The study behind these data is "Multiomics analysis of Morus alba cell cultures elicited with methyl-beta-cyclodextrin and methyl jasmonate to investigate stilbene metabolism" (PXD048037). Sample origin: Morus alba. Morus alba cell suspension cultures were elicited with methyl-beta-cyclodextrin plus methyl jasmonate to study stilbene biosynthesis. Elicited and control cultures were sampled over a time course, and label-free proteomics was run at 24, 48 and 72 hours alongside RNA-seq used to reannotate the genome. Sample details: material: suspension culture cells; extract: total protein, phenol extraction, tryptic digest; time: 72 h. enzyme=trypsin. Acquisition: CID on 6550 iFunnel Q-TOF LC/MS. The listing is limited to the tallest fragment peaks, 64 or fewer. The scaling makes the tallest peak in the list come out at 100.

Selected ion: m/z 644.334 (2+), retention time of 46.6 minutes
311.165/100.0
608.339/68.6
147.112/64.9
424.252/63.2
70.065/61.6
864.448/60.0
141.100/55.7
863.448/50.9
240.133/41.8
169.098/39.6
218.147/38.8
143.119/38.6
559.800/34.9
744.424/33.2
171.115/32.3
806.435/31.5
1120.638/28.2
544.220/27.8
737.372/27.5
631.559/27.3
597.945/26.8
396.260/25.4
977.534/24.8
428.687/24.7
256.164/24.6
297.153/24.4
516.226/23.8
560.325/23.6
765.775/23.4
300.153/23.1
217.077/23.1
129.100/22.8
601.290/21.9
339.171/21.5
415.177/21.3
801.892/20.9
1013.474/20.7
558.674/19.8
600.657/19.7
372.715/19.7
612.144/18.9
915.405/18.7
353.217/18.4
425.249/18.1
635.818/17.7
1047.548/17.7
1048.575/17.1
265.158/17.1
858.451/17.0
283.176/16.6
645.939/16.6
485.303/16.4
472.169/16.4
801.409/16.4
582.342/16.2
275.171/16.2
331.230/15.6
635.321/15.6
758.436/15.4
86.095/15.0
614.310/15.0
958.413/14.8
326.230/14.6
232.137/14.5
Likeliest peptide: GLEDELQEVQK (90%)
Modifications: none
Elemental formula: C54H90N14O22
Intensity explained: 23%
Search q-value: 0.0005
Order not shown by the fragments: G1-L2, L6-V9
What each peak is: {"86.095": "immonium L/I", "129.100": "y1-18", "143.119": "a2", "147.112": "y1", "171.115": "b2", "275.171": "y2", "300.153": "b3", "372.715": "y6^2", "415.177": "b4", "516.226": "a5", "544.220": "b5", "614.310": "y5-17", "635.321": "prec-18^2", "635.818": "prec-17^2", "744.424": "y6", "1013.474": "b9"}
Likely co-fragmented peptide: APAALGPYSQAIK [z=2] - b2 169.098, b3 240.133, y3 331.230, b5 424.252, y7 806.435